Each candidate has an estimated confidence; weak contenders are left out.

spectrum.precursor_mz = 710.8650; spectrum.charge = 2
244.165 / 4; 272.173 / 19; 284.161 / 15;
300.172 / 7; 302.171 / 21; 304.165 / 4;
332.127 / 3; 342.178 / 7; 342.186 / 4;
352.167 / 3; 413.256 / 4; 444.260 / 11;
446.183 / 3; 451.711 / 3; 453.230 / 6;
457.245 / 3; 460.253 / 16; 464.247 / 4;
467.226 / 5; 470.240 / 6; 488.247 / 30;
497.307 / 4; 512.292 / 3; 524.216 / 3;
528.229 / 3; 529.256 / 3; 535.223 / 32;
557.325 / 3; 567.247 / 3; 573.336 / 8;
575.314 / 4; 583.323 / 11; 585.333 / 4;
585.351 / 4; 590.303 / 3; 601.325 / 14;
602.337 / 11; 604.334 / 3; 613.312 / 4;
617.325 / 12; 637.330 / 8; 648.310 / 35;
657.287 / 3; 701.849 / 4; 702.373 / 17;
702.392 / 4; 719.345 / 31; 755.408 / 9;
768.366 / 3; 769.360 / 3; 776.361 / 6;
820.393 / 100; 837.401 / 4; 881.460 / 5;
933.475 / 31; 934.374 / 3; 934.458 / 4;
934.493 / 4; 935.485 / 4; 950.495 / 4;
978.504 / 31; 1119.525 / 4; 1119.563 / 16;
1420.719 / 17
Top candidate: TSIWITALC[Carbamidomethyl]AER (very strong, 99%)
Modified residues: carbamidomethylation on C9
Formula: C62H101N17O19S
Theoretical neutral mass: 1419.7180 Da
Precursor mass error: -1.8 ppm
Matched intensity: 63%
Cleavages seen: 7 of 11
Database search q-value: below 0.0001
Protein: PDZ domain-containing protein (Amuc_2107, B2UPN8)
Location: 942-953
Neutral mass: 1419.715 Da
Ion assignments:
304.165  y2
535.223  y4
648.310  y5
719.345  y6
820.393  y7
933.475  y8
1119.563  y9
302.171  b3
488.247  b4
601.325  b5
702.373  b6
284.161  b3-H2O
470.240  b4-H2O
583.323  b5-H2O
755.408  b7-H2O
460.253  a4
573.336  a5
701.849  precursor-H2O²⁺
1420.719  precursor

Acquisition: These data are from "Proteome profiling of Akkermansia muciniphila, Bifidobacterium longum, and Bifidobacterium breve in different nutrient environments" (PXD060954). The biological material was derived from Akkermansia muciniphila ATCC BAA-835. Experimental condition: strain: ATCC BAA-835; treatment: monoculture; medium: BHI base medium; material: cell pellet; time: 24 h. Protein cleavage by trypsin. Acquired on timsTOF Pro.